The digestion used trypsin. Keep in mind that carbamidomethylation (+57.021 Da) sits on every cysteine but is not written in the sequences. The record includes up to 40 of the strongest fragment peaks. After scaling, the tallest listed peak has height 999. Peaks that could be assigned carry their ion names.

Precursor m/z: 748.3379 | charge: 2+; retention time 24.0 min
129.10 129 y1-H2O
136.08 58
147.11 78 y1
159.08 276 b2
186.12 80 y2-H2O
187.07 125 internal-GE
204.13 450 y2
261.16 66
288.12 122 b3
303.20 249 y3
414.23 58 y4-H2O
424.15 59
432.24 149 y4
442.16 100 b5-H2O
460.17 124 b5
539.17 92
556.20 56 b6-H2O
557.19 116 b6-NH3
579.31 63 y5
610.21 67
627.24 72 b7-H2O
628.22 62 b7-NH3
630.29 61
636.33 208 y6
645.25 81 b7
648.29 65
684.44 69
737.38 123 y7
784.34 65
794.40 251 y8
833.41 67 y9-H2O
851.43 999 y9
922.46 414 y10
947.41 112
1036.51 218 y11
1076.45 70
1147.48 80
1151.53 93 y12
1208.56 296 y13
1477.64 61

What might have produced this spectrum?
TGEGDNAGGTGFEVGK (99%)